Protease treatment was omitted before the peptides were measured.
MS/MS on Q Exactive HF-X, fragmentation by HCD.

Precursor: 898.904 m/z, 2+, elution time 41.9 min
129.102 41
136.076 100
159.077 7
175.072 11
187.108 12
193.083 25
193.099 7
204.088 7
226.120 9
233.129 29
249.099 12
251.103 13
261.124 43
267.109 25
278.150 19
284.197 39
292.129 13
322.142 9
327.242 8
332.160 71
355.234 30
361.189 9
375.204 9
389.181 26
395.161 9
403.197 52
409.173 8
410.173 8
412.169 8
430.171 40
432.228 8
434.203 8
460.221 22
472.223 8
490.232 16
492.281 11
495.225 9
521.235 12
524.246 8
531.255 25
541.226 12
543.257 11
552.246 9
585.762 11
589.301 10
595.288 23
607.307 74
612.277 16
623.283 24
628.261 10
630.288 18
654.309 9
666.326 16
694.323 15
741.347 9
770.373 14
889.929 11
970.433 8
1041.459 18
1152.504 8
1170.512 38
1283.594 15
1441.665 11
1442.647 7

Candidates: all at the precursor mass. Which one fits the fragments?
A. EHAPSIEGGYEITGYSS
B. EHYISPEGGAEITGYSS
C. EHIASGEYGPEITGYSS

Answer B: EHYISPEGGAEITGYSS. The b and y ion matches total 8 for A, 12 for B and 9 for C.

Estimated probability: 99%
What each peak is: 136.076 is immonium Y | 175.072 is y2-H2O | 193.083 is y2 | 249.099 is b2-H2O | 267.109 is b2 | 322.142 is int TGY | 395.161 is y4-H2O | 409.173 is int TGYS | 412.169 is b3-H2O | 430.171 is b3 | 521.235 is b10 2+ | 541.226 is int PEGGAE | 543.257 is b4 | 585.762 is b11 2+ | 612.277 is b5-H2O | 630.288 is b5 | 970.433 is b9 | 1041.459 is b10 | 1152.504 is b11-H2O | 1170.512 is b11 | 1283.594 is b12 | 1441.665 is b14